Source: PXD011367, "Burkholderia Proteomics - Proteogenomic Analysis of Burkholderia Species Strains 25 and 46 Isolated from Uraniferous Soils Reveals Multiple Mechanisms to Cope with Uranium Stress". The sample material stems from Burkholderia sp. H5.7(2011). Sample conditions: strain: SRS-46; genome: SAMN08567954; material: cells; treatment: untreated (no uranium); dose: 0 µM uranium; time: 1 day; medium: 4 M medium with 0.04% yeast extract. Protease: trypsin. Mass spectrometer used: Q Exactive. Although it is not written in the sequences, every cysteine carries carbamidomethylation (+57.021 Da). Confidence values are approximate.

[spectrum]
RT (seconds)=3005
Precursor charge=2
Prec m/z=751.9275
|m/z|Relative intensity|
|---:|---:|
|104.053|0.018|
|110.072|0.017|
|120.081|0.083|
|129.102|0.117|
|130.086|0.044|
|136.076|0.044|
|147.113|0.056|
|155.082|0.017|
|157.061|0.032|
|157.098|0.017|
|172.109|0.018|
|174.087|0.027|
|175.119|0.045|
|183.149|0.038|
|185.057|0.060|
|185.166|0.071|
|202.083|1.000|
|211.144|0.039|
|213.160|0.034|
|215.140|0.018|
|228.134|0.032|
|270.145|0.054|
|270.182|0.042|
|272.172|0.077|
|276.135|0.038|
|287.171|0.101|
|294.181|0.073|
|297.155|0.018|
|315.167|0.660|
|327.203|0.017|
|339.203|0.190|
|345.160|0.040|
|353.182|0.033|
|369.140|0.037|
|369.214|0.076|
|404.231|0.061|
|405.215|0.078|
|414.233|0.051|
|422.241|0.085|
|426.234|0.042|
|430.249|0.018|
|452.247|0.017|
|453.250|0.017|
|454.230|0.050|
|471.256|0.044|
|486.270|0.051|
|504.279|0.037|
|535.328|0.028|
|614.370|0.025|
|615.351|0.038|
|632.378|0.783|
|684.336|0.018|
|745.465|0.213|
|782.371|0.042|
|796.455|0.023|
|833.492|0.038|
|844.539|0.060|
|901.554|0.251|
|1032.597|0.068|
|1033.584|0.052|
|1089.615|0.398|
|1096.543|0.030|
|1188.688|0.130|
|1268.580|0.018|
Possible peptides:
* SNLVGMGVLPLQFK [secure, 99%]
Molecular formula: C69H115N17O18S; Mass error: +5.2 ppm; Bond coverage: 12 of 13; Residues whose order the peaks leave open: S1-N2
Marked peaks: 104.053 [immonium M]; 120.081 [immonium F]; 129.102 [y1-H2O]; 130.086 [y1-NH3]; 147.113 [y1]; 157.098 [int. VG]; 174.087 [a2]; 183.149 [int. LP-CO]; 185.057 [b2-NH3]; 185.166 [int. LV-CO]; 202.083 [b2]; 211.144 [int. LP]; 213.160 [int. LV]; 228.134 [int. NL]; 270.182 [int. LVG]; 276.135 [int. QF]; 287.171 [a3]; 294.181 [y2]; 297.155 [b3-H2O]; 315.167 [b3]; 327.203 [int. NLV]; 339.203 [int. PLQ]; 345.160 [int. VGMG]; 404.231 [y3-H2O]; 405.215 [y3-NH3]; 414.233 [b4]; 422.241 [y3]; 453.250 [b5-H2O]; 454.230 [b5-NH3]; 471.256 [b5]; 486.270 [int. PLQF]; 535.328 [y4]; 615.351 [y5-NH3]; 632.378 [y5]; 745.465 [y6]; 844.539 [y7]; 901.554 [y8]; 1032.597 [y9]; 1089.615 [y10]; 1188.688 [y11]